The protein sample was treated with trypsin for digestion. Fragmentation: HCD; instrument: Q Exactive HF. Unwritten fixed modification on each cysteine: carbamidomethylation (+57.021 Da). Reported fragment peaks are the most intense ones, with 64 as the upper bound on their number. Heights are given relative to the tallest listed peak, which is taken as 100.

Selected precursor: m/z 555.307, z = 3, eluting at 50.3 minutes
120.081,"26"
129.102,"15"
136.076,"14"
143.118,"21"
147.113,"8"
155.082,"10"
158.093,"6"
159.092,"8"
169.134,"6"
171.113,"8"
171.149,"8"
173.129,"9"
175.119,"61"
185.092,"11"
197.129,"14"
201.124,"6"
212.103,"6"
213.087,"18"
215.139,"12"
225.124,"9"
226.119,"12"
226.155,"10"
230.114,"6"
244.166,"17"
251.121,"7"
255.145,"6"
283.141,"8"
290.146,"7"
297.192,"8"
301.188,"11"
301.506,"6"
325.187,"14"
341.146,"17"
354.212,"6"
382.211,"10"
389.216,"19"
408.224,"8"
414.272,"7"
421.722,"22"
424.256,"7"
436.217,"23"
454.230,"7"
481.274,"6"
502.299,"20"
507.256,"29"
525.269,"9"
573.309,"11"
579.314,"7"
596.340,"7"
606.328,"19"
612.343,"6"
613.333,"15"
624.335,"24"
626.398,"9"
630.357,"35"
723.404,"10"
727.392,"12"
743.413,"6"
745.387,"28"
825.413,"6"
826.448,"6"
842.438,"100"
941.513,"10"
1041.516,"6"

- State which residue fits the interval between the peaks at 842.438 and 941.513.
  The residue matching the gap of 99.075 is valine (V), residue mass 99.068.

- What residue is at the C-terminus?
  R = arginine.

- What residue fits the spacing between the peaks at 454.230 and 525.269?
  The interval measures 71.039 and matches alanine (A), residue mass 71.037.

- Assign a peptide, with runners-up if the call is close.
  ELGPGAVVVPDQIVDR
Assignment confidence: 0.99
Other candidates: -

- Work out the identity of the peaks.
  175.12: y1, 290.15: y2, 389.22: y3, 502.30: y4, 630.36: y5, 745.39: y6, 842.44: y7, 421.72: y7++, 941.51: y8, 454.23: b5, 525.27: b6, 624.34: b7, 723.40: b8, 158.09: y1-NH3, 612.34: y5-H2O, 613.33: y5-NH3, 825.41: y7-NH3, 225.12: b2-H2O, 436.22: b5-H2O, 507.26: b6-H2O, 606.33: b7-H2O, 215.14: a2, 596.34: a7, 143.12: LG-CO internal, 155.08: GP internal, 169.13: VP-CO internal, 171.11: LG internal, 185.09: PD-CO internal, 197.13: VP internal, 212.10: GPG internal, 213.09: PD internal, 226.12: PGA internal, 283.14: GPGA internal, 325.19: LGPG internal, 341.15: PDQ internal, 424.26: PGAVV internal

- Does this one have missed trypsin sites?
  Zero missed sites.

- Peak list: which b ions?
  b5, b6, b7 and b8.

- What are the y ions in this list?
  y1, y2, y3, y4, y5, y6, y7 and y8.

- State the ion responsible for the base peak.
  Peak at m/z 842.438, assigned y7: the last 7 residues (PDQIVDR), charge 1+.